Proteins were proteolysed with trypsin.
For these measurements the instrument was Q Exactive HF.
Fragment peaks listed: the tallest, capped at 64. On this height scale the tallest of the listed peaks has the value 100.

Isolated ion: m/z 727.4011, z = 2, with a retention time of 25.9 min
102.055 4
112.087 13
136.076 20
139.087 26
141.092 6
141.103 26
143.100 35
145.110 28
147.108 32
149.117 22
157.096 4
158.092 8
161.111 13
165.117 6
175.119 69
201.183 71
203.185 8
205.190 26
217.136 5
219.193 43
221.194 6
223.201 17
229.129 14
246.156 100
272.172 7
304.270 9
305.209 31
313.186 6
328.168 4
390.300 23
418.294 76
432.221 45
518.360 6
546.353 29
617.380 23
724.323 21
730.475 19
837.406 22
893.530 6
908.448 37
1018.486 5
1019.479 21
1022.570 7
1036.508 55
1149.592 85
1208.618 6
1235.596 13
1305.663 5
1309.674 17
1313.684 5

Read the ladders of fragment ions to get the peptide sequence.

Precursor m/z = 727.4011, charge = 2+, neutral mass = 1452.788 Da.

y-ion series, C-terminus onward, starting at 19.018 (water plus a proton):
y1 175.119: +156.101 = R
y2 246.156: +71.037 = A
y 432.221: +186.065 = perhaps W, or A + D, or E + G (order unknown)
y 724.323: +292.102 = perhaps E + Y (order unknown)
y 837.406: +113.083 = L/I
y 908.448: +71.042 = A
y 1036.508: +128.060 = Q
Gap from the last y ion to MH+: 417.29 = L/I with the terminal +304.21

b-ion series, N-terminus onward, starting at 1.007 (a proton):
b1 418.294: +417.287 = L/I with the terminal +304.21
b2 546.353: +128.059 = Q
b4 730.475: +184.122 = perhaps A + L/I (order unknown)
b5 893.530: +163.055 = Y
b6 1022.570: +129.040 = E

Together the steps give (itraq8)-LQALYE<gap 186.065>AR, with each open stretch written as its mass. L is written for L/I.

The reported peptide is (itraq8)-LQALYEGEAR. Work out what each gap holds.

- GE: calculated 186.064, observed 186.065
Calculated mass 1452.788 Da; observed 1452.788 Da.

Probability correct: 99%
Peak assignments: y2 246.16; b1 418.29; y1 175.12; y9 1036.51; y4 432.22; y8 908.45; tag ion 305.21; b2 546.35; a1 390.30; y7 837.41; y9-NH3 1019.48; y6 724.32; imm Y 136.08; b4 730.48; y2-NH3 229.13; imm R-NH3 112.09; y1-NH3 158.09; b6 1022.57; a2 518.36; int. QAL 313.19; b5 893.53; y9-H2O 1018.49; imm E 102.06